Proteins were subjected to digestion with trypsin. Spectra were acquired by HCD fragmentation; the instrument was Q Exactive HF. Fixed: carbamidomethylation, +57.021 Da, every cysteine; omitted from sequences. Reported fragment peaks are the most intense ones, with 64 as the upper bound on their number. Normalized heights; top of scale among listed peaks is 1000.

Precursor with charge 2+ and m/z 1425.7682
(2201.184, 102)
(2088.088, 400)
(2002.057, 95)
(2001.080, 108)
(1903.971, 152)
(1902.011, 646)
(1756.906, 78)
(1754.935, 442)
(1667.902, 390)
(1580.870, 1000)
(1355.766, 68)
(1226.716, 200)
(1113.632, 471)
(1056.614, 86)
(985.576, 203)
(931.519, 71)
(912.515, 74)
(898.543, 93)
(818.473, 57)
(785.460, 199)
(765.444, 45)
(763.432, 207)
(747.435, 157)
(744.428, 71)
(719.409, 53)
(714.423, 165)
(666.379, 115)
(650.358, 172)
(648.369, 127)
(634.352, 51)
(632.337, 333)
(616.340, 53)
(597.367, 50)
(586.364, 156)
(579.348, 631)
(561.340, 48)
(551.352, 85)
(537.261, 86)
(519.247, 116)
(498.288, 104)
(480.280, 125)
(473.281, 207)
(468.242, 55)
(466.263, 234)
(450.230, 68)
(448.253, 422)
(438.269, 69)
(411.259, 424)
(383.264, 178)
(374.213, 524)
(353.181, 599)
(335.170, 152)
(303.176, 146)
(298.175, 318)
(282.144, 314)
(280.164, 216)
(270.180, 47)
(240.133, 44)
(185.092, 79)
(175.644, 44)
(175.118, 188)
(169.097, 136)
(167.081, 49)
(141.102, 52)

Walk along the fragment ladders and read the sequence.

A precursor at m/z 1425.7682 with charge 2+ means a neutral mass of 2849.522 Da.

Starting from water plus a proton (19.018), the y series reads from the C-terminus:
y1 175.118: +156.100 = R
y2 303.176: +128.058 = Q
y3 374.213: +71.037 = A
y4 473.281: +99.068 = V
y5 586.364: +113.083 = L/I
y6 714.423: +128.059 = Q
y7 785.460: +71.037 = A
y8 898.543: +113.083 = L/I
y9 985.576: +87.033 = S
y10 1056.614: +71.038 = A
y11 1113.632: +57.018 = G
y12 1226.716: +113.084 = L/I
y13 1355.766: +129.050 = E
y15 1580.870: +225.104 = possibly P + Q
y16 1667.902: +87.032 = S
y17 1754.935: +87.033 = S
y18 1902.011: +147.076 = F
y19 2001.080: +99.069 = V
y21 2201.184: +200.104 = possibly L/I + S, or T + V
From: last y ion; to: whole peptide (MH+); difference: 649.35 = a stretch that the mass alone does not identify

b ions, from the N-terminus, starting at a proton (1.007):
b2 185.092: +184.085 = possibly P + S
b3 282.144: +97.052 = P
b4 353.181: +71.037 = A
b5 450.230: +97.049 = P
b6 537.261: +87.031 = S
b8 763.432: +226.171 = a gap consistent with L/I + L/I

b 537.261 plus y 2201.184 differs from the neutral mass plus two protons by 113.09 = L/I
b 763.432 plus y 2201.184 differs from the neutral mass plus two protons by 113.08 = L/I
b 763.432 plus y 2001.080 differs from the neutral mass plus two protons by 87.02 = S

The steps fix [184.085]PAPSLLSVFSS[225.104]ELGASLAQLVAQR, where a mass stands for residues that they leave open. I and L are not distinguished.

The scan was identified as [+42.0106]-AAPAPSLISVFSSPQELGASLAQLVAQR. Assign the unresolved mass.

184.085 = [+42.0106]-AA (calculated 184.085)
225.104 = PQ (calculated 225.111)
Whole peptide: calculated 2849.529 Da, measured 2849.522.

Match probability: 99%
Fragment annotation: 141.102 internal AP-CO; 167.081 b(2)-H2O; 169.097 internal AP; 175.118 y(1); 185.092 b(2); 240.133 internal APA; 280.164 internal PSL-H2O; 282.144 b(3); 298.175 internal PSL; 303.176 y(2); 335.170 b(4)-H2O; 353.181 b(4); 374.213 y(3); 411.259 internal PSLI; 450.230 b(5); 466.263 internal PAPSL; 468.242 internal PQEL; 473.281 y(4); 498.288 internal PSLIS; 537.261 b(6); 579.348 internal PAPSLI; 586.364 y(5); 632.337 b(7)-H2O; 714.423 y(6); 763.432 b(8); 785.460 y(7); 898.543 y(8); 931.519 b(10)-H2O; 985.576 y(9); 1056.614 y(10); 1113.632 y(11); 1226.716 y(12); 1355.766 y(13); 1580.870 y(15); 1667.902 y(16); 1754.935 y(17); 1902.011 y(18); 2001.080 y(19); 2088.088 y(20); 2201.184 y(21)